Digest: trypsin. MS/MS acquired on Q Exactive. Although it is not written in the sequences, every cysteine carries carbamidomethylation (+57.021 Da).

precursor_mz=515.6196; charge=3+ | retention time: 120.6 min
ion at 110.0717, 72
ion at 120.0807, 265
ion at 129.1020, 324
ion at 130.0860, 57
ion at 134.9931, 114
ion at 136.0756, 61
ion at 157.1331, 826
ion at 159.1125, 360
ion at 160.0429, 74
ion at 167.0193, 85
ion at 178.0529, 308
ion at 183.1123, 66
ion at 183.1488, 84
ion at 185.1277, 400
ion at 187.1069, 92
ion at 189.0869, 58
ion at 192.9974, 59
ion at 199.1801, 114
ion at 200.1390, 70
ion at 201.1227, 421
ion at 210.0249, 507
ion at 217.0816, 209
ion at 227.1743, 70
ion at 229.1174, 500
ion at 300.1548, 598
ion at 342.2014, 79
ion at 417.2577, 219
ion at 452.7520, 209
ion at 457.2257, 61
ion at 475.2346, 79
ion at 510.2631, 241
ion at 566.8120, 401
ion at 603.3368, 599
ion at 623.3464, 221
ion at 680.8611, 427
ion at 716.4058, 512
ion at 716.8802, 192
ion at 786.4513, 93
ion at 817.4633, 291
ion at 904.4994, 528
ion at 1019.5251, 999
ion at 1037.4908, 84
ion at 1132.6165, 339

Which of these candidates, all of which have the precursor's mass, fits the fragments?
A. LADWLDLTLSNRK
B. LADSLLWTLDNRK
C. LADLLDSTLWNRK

Answer: C

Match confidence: 99%
Ions assigned: y1-H2O (129.1020) | y1-NH3 (130.0860) | a2 (157.1331) | b2 (185.1277) | internal ST (189.0869) | internal LL-CO (199.1801) | internal DL-CO (201.1227) | internal LL (227.1743) | internal DL (229.1174) | b3 (300.1548) | internal DLL (342.2014) | y3 (417.2577) | y7^2+ (452.7520) | internal DLLD (457.2257) | y8^2+ (510.2631) | y9^2+ (566.8120) | y4 (603.3368) | y10^2+ (623.3464) | y11^2+ (680.8611) | y6 (817.4633) | y7 (904.4994) | y8 (1019.5251) | y9 (1132.6165)